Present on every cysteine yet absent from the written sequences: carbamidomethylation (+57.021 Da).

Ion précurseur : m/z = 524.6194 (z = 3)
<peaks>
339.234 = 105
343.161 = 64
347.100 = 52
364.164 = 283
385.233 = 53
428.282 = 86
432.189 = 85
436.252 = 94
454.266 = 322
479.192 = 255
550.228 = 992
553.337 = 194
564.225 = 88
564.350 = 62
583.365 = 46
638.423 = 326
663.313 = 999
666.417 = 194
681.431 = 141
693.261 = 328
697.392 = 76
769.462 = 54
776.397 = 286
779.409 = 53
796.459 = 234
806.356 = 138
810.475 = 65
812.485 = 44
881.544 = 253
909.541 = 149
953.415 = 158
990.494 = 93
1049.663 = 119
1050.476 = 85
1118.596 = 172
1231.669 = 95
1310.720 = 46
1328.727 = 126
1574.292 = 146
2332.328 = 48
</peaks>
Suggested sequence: DKPLKDVIIADCGK, firm, 99%
Elemental formula: C68H118N18O22S; Mass error: -1.6 ppm; Intensity explained: 69%; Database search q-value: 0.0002; From protein: Peptidyl-prolyl cis-trans isomerase B (PPIB, P23284); Protein positions: 191-204; Organism: Homo sapiens; Precursor neutral mass: 1570.836 Da; Order not shown by the fragments: D1-K2, C12-K14
Explained peaks: 347.10 is internal ADC, 364.16 is y(3), 436.25 is b(4)-H2O, 454.27 is b(4), 479.19 is y(4), 550.23 is y(5), 553.34 is internal PLKDV, 564.35 is b(5)-H2O, 663.31 is y(6), 666.42 is internal PLKDVI, 697.39 is b(6), 776.40 is y(7), 796.46 is b(7), 881.54 is a(8), 909.54 is b(8), 990.49 is y(9), 1118.60 is y(10), 1231.67 is y(11), 1310.72 is y(12)-H2O, 1328.73 is y(12)

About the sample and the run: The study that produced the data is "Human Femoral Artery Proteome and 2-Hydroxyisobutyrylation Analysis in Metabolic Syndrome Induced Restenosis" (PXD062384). Derived from Homo sapiens. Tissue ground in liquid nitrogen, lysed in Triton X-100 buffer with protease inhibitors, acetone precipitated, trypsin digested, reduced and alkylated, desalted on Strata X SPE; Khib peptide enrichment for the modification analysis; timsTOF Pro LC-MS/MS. Digested with trypsin. Spectra from timsTOF Pro. The peak lists were processed by MaxQuant, which moves fragments of known charge to their 1+ m/z.